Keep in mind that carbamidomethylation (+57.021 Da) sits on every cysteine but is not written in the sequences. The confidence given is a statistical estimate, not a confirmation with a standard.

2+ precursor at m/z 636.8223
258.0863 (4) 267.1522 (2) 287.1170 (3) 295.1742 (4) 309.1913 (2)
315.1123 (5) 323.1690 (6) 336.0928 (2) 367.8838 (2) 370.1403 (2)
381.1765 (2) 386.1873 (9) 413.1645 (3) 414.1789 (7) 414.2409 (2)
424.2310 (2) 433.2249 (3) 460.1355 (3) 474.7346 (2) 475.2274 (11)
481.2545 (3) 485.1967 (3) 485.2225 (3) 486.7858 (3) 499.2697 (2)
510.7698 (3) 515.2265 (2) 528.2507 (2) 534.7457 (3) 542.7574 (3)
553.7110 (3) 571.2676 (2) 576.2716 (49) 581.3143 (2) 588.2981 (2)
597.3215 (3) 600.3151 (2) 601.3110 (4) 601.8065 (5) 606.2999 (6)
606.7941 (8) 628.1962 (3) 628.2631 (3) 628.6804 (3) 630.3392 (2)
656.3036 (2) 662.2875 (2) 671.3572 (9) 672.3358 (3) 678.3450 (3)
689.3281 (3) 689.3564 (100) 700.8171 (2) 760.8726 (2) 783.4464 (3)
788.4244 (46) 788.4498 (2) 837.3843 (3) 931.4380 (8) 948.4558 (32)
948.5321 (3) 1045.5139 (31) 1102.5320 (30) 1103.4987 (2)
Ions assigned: 475.2274 = y4, 576.2716 = y5, 689.3564 = y6, 788.4244 = y7, 948.4558 = y8, 474.7346 = y8(2+), 1045.5139 = y9, 1102.5320 = y10, 601.3110 = y11(2+), 485.2225 = b5, 671.3572 = y6-H2O, 672.3358 = y6-NH3, 931.4380 = y8-NH3, 542.7574 = y10-H2O(2+), 315.1123 = internal-GPC, 414.1789 = internal-VGPC
Ranked matches:
1) AVGPCVITANDR	99%
Precursor mass error: +0.6 ppm
Share of listed intensity explained: 70%
Bonds covered: 8 of 11
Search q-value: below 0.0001

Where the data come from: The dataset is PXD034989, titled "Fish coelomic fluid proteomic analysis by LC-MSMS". Peptides were produced with trypsin as the protease. The instrument in this experiment was timsTOF Pro.